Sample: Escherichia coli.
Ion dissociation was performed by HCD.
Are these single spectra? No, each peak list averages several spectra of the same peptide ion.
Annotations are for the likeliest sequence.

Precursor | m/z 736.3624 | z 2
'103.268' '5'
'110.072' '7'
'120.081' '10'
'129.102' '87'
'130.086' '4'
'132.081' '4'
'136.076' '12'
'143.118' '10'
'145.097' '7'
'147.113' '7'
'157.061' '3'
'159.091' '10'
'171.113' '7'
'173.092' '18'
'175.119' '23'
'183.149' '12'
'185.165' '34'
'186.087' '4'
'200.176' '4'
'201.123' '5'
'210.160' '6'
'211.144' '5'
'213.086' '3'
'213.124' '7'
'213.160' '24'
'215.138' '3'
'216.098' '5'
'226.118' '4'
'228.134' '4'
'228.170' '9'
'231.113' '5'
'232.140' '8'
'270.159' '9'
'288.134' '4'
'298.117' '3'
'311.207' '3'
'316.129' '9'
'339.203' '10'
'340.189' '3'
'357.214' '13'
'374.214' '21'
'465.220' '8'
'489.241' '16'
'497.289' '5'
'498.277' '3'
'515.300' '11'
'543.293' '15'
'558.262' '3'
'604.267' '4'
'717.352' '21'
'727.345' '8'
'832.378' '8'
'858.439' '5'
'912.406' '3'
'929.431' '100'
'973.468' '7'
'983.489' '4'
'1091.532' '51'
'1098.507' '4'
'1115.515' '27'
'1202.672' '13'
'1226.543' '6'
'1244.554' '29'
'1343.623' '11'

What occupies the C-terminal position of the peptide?
Arginine (R)

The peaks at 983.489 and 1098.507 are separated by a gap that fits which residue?
That is a gap of 115.018, so it matches aspartate (D) (residue mass 115.027).

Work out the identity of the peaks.
175.119 y1 +R, 374.214 y3 +AQ, 489.241 y4 +D, 604.267 y5 +D, 717.352 y6 +L, 832.378 y7 +D, 929.431 y8 +P, 465.220 y8^2+, 1115.515 y9 +W, 558.262 y9^2+, 1244.554 y10 +E, 1343.623 y11 +V, 228.170 b2 +KV, 357.214 b3 +E, 543.293 b4 +W, 983.489 b8, 1098.507 b9 +D, 912.406 y8-NH3, 1226.543 y10-H2O, 210.160 b2-H2O, 211.144 b2-NH3, 339.203 b3-H2O, 340.189 b3-NH3, 200.176 a2, 515.300 a4, 213.086 PD internal, 288.134 EW-CO internal, 298.117 EW-H2O internal, 316.129 EW internal, 159.091 imm(W)

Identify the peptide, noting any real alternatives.
1) KVEWPDLDDAQR (99%)